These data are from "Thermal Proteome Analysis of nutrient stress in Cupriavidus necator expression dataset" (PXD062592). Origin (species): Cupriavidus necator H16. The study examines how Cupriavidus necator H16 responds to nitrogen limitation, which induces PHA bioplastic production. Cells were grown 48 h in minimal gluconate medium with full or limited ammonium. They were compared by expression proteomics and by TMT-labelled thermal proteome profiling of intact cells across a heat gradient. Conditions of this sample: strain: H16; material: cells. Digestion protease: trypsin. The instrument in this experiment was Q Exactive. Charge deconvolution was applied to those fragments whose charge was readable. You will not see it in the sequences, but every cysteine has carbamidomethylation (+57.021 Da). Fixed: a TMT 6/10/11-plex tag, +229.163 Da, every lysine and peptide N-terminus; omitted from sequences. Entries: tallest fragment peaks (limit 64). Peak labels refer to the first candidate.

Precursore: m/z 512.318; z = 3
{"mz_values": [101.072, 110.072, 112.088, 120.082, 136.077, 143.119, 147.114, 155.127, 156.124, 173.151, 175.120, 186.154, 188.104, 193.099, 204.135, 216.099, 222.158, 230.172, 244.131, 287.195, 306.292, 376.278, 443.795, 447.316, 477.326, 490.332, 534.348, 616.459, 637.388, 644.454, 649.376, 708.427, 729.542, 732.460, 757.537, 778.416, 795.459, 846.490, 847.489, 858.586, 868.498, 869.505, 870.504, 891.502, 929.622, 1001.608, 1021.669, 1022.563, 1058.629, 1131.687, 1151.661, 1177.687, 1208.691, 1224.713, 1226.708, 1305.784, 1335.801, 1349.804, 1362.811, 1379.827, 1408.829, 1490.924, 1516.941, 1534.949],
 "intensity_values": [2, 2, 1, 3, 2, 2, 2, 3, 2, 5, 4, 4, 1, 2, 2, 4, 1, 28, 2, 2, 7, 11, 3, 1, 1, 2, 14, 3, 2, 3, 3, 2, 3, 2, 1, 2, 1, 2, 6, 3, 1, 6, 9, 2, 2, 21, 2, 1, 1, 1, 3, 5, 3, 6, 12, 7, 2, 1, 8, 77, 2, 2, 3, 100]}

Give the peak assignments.
y1+ +K = 376.278; y2+ +T = 477.326; y3+ +G = 534.348; y4+ +D = 649.376; y5+ +E = 778.416; y6+ +L = 891.502; b1+ +G = 287.195; b2+ +K = 644.454; b3+ +L = 757.537; b4++ +E = 443.795; b5+ +D = 1001.608; b6+ +G = 1058.629; a2+ = 616.459; a3+ = 729.542; prec+ = 1534.949; cleaved tag = 230.172

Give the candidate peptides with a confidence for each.
1. GKLEDGTK - 0.99

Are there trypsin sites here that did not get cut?
Missed cleavages: 1; C-terminal to K2.

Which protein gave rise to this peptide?
Malate synthase (aceB, Q0K9K7), residues 465 to 472.

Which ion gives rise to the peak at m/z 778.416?
The ion at m/z 778.416 is y5+, corresponding to the last 5 residues (EDGTK), charge 1+.

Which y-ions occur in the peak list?
y1, y2, y3, y4, y5 and y6.